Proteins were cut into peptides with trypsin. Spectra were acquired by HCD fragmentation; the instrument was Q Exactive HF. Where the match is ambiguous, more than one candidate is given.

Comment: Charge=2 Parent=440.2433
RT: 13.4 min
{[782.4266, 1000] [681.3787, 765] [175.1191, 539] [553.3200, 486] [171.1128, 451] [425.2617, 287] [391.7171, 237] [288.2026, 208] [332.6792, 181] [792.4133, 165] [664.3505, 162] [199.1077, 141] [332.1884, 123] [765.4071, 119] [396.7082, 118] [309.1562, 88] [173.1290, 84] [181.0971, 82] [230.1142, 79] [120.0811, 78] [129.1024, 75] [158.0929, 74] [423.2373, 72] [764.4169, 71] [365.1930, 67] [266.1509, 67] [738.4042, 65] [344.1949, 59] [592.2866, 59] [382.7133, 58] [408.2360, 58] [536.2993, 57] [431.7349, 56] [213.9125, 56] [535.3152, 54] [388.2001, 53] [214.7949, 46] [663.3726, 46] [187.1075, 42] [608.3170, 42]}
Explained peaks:
158.0929 → y1-NH3
171.1128 → a2
175.1191 → y1
181.0971 → b2-H2O
199.1077 → b2
230.1142 → internal TQ
288.2026 → y2
309.1562 → b3-H2O
332.6792 → y5-NH3^2+
382.7133 → y6-H2O^2+
391.7171 → y6^2+
408.2360 → y3-NH3
425.2617 → y3
431.7349 → parent-NH3^2+
536.2993 → y4-NH3
553.3200 → y4
592.2866 → b5
664.3505 → y5-NH3
681.3787 → y5
764.4169 → y6-H2O
765.4071 → y6-NH3
782.4266 → y6
Candidate: PTQQHIR (0.99)
Modified residues: none
Theoretical neutral mass: 878.4722 Da
Intensity explained: 80%
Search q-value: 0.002
Peptide ends: one end was not made by the enzyme
Residues the ladder does not order: none